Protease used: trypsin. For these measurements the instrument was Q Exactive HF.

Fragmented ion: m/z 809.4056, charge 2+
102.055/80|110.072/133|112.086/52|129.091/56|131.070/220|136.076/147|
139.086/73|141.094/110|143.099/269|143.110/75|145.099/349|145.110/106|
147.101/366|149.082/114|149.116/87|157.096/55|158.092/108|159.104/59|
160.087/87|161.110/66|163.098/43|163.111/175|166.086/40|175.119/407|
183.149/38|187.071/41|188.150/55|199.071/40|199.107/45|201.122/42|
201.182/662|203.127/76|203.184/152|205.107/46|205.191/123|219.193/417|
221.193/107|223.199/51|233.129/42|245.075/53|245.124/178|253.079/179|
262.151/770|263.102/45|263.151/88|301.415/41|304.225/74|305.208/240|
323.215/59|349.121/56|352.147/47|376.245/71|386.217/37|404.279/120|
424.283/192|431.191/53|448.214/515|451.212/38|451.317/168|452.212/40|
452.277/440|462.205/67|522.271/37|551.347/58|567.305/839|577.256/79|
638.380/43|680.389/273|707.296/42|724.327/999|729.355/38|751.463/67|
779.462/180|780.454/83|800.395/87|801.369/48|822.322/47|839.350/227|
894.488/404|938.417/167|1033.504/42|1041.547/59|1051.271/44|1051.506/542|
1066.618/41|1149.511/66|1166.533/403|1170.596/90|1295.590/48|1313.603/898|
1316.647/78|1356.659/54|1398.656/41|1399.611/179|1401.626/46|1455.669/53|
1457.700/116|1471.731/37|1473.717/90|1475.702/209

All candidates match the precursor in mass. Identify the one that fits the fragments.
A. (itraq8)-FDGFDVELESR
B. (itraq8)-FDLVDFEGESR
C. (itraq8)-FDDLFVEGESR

(itraq8)-FDLVDFEGESR (B). Matches among the b and y ions: 7 for A, 17 for B and 11 for C.

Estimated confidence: very high, 99%
Fragment assignments:
immonium E: 102.06
immonium R-NH3: 112.09
y1-NH3: 158.09
y1: 175.12
int. EG: 187.07
y2-NH3: 245.12
y2: 262.15
int. DF: 263.10
a1: 424.28
y4-NH3: 431.19
y4: 448.21
b1: 452.28
b2: 567.31
y5: 577.26
b3: 680.39
y6-NH3: 707.30
y6: 724.33
a4: 751.46
b4: 779.46
precursor-H2O++: 800.40
y7-NH3: 822.32
y7: 839.35
b5: 894.49
y8: 938.42
y9-H2O: 1033.50
b6: 1041.55
y9: 1051.51
y10-NH3: 1149.51
y10: 1166.53
b7: 1170.60
b9: 1356.66